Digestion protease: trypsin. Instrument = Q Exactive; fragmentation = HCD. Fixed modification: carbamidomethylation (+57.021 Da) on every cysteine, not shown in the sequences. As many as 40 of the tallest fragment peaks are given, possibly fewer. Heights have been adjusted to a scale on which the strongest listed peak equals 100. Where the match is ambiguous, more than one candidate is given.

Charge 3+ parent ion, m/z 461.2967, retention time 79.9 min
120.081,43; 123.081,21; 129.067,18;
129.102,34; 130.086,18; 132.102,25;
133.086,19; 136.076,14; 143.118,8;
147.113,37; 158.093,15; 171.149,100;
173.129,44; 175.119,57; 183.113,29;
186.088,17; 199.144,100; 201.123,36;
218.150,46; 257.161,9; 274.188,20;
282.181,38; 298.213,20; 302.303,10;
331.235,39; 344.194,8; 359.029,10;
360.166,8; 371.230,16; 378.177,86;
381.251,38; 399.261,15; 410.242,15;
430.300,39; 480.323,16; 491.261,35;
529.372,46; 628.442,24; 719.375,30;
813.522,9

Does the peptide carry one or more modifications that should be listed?
No modification to report.

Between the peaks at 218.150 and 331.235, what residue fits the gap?
Taking the difference yields 113.085, in agreement with leucine or isoleucine (L/I), residue mass 113.084.

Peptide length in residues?
14 residues.

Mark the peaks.
147.113 -> y1 +K | 218.150 -> y2 +A | 331.235 -> y3 +L | 430.300 -> y4 +V | 529.372 -> y5 +V | 628.442 -> y6 +V | 813.522 -> y8 +GQ | 199.144 -> b2 +VV | 298.213 -> b3 +V | 399.261 -> b4 +T | 129.102 -> y1-H2O | 130.086 -> y1-NH3 | 201.123 -> y2-NH3 | 381.251 -> b4-H2O | 480.323 -> b5-H2O | 171.149 -> a2 | 129.067 -> int(AG) | 158.093 -> int(GQ-CO) | 186.088 -> int(GQ) | 371.230 -> int(VTVA)

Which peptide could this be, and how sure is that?
VVVTVAGQVVVLAK
Probability correct: 99%
Runners-up: none

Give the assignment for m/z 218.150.
m/z 218.150 corresponds to y2, i.e. the last 2 residues (AK), charge 1+.

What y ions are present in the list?
y1, y2, y3, y4, y5, y6 and y8.